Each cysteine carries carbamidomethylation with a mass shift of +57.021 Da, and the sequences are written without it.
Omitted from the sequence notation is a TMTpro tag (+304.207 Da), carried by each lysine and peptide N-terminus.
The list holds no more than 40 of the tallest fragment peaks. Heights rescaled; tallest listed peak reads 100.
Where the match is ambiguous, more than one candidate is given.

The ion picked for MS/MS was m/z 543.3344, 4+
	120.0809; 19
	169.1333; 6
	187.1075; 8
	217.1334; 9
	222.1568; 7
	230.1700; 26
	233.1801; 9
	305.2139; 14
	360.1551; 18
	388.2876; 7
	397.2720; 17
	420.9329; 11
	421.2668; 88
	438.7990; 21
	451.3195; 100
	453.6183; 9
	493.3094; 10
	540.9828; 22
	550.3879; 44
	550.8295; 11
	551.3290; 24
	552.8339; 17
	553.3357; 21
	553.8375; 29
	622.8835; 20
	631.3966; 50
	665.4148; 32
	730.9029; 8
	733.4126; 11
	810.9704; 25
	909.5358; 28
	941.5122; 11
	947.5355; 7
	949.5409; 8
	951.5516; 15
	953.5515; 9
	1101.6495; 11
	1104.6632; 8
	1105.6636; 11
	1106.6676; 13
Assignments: y1 451.3195 | y2 550.3879 | y3 665.4148 | y5 909.5358 | b6 2+ 631.3966 | b6 3+ 421.2668 | b7 3+ 453.6183 | b9 2+ 810.9704 | b9 3+ 540.9828 | b2-NH3 2+ 438.7990 | b6-NH3 2+ 622.8835 | int(DPF) 360.1551 | imm. F 120.0809 | cleaved tag 305.2139
Best match: KRPVGDPFDVK 95%
Bonds covered: 5 of 10
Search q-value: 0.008
Protein match: Retinaldehyde dehydrogenase 3 (ALDH1A3, P47895)

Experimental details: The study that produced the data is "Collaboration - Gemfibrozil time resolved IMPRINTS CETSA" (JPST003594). The sample analysed here came from Homo sapiens. Recorded for this sample: strain: PC3; fraction: 18. Enzyme used for proteolysis: trypsin. Which instrument and fragmentation? Q Exactive and HCD.